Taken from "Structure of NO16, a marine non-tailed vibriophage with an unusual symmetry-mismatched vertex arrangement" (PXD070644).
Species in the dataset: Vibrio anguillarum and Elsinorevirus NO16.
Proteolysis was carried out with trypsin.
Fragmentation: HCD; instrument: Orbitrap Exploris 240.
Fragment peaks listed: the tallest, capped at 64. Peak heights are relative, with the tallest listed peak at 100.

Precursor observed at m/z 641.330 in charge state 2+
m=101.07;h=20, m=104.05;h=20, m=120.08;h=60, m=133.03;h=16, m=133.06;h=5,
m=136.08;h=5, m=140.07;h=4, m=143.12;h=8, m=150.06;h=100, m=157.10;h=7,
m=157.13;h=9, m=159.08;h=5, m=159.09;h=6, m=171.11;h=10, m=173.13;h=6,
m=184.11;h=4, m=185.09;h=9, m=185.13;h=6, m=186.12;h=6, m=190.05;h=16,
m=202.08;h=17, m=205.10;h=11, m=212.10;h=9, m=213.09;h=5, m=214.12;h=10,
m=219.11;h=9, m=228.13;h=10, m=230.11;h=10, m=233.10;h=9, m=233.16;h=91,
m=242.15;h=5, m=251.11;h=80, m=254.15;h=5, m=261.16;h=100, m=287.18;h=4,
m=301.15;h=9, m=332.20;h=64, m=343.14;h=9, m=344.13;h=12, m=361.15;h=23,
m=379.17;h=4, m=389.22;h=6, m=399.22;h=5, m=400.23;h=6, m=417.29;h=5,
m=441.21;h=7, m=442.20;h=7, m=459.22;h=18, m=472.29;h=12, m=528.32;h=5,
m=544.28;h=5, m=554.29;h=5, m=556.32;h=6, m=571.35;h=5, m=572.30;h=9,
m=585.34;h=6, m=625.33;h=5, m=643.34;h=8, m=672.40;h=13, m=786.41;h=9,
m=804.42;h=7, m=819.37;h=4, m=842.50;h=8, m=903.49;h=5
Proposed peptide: LFALGTSNVQTM
Est. probability: 99%
Molecular formula: C56H92N14O18S | Backbone bonds with an ion: 6 of 11 | Specificity: one end was not made by the enzyme
Peak labels: immonium Q (101.07) | immonium M (104.05) | immonium F (120.08) | int(LG-CO) (143.12) | y1 (150.06) | int(AL-CO) (157.13) | int(GT) (159.08) | int(LG) (171.11) | int(AL) (185.13) | int(NV-CO) (186.12) | int(SN) (202.08) | int(QT-H2O) (212.10) | int(NV) (214.12) | int(FA) (219.11) | int(VQ) (228.13) | int(QT) (230.11) | y2-H2O (233.10) | a2 (233.16) | int(ALG) (242.15) | y2 (251.11) | b2 (261.16) | int(SNV) (301.15) | b3 (332.20) | y3-H2O (361.15) | y3 (379.17) | int(FALG) (389.22) | b6-H2O (585.34) | b8-H2O (786.41) | b8 (804.42) | y8-H2O (819.37) | b9 (903.49)